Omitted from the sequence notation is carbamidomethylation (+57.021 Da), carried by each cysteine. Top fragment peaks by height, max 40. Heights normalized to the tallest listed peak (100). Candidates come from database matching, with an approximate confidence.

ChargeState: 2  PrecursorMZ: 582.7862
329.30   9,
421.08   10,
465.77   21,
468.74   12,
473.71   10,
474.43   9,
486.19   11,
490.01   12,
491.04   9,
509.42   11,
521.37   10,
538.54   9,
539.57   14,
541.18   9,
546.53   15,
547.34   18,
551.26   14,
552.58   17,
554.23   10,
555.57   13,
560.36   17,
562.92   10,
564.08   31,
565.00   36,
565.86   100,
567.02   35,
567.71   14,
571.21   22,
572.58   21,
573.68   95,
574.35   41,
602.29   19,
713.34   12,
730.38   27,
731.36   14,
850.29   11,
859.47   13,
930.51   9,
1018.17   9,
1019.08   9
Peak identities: 573.68 (precursor-H2O++); 730.38 (y6+); 465.77 (y8++); 602.29 (y5+); 731.36 (y6+ iso1); 859.47 (y7+); 713.34 (y6-NH3+); 509.42 (y9++); 474.43 (y4+); 930.51 (y8+)
Call: FSAEQQQQAK, 99%
Elemental formula: C49H77N15O18
Precursor error: +0.6 ppm
Matched intensity: 29%
Bond coverage: 6 of 9
Measured neutral mass: 1163.558 Da
Order taken from the database: Q7-K10

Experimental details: The proteins underwent trypsin digestion. Peptides were fragmented with CID and the spectra were recorded on LTQ Orbitrap XL. Fragment m/z values are accurate only to about 0.5.